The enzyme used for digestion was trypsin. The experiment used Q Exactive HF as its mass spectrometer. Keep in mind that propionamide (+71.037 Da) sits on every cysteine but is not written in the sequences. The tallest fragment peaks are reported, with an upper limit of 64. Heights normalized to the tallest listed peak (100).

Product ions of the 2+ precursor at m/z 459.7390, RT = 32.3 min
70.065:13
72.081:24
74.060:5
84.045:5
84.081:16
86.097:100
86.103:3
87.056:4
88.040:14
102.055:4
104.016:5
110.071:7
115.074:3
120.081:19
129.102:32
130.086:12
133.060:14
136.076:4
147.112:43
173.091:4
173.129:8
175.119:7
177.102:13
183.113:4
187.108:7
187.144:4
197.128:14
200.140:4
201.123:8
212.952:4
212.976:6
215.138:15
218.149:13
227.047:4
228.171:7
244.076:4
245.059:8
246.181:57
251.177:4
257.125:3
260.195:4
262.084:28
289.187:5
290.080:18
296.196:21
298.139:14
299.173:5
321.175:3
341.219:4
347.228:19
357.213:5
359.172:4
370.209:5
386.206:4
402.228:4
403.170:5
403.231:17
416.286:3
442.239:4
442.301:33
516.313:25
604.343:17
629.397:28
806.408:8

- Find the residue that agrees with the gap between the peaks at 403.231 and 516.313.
  The interval measures 113.082 and matches leucine or isoleucine (L/I), residue mass 113.084.

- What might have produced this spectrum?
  {"DCLINAAK": 0.99}

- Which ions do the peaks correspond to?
  y1 +K 147.112; y2 +A 218.149; y3 +A 289.187; y4 +N 403.231; y5 +I 516.313; y6 +L 629.397; y7^2+ +C 402.228; b2 +DC 290.080; y1-18 129.102; y1-17 130.086; y2-18 200.140; y2-17 201.123; y4-17 386.206; a1 88.040; a2 262.084; int NAA 257.125; int INA 299.173; int LIN 341.219; int INAA 370.209; imm K-17 84.081; imm L/I 86.097; imm N 87.056

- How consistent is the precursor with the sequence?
  The computed m/z is 459.7393; the error is therefore -0.7 ppm.